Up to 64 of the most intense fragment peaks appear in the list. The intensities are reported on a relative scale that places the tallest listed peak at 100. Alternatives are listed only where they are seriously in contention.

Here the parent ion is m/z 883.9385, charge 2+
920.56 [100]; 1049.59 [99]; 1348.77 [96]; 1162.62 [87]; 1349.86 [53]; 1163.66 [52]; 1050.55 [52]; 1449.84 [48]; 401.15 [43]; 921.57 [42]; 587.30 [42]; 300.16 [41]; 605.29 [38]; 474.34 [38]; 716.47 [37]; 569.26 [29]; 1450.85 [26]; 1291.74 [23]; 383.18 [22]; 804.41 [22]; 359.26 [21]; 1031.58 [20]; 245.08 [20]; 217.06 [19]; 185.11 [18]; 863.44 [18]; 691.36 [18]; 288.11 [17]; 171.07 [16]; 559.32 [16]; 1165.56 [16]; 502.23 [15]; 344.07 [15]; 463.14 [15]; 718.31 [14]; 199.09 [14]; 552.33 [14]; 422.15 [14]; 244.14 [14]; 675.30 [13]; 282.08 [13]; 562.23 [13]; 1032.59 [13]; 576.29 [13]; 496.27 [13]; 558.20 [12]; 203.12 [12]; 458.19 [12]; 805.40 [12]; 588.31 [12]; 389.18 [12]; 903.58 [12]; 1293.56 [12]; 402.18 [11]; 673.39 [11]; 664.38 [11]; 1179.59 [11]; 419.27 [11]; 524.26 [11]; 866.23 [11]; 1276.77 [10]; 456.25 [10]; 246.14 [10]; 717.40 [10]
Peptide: N(deam)TTTGEIEGFEIDLVK - 98%
Precursor mass error: +0.2 ppm; Bond coverage: 11 of 15; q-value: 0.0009; Observed mass: 1765.862 Da
Identified fragments: y3+ 359.26 | y4+ 474.34 | y6+ 716.47 | y7+ 863.44 | y8+ 920.56 | y9+ 1049.59 | y10+ 1162.62 | y11+ 1291.74 | y12+ 1348.77 | y13+ 1449.84 | b2+ 217.06 | b4+ 419.27 | b6+ 605.29 | b7+ 718.31 | b12+ 1293.56 | y4-H2O+ 456.25 | y9-H2O+ 1031.58 | b2-H2O+ 199.09 | b3-H2O+ 300.16 | b4-H2O+ 401.15 | b5-H2O+ 458.19 | b6-H2O+ or y5+ 587.30 | y6+ isotope 717.40 | y8+ isotope 921.57 | y9+ isotope 1050.55 | y10+ isotope 1163.66 | y12+ isotope 1349.86 | y13+ isotope 1450.85

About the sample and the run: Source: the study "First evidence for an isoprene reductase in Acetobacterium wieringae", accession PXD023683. Recorded for this sample: organism: enrichment culture (Acetobacterium wieringae and Comamonas sp.); material: cells; medium: H2/bicarbonate minimal medium; treatment: no isoprene; time: 10 days. Digestion: trypsin. Mass spectrometer Orbitrap Fusion Lumos, fragmentation HCD. Fragment m/z values are accurate only to about 0.5.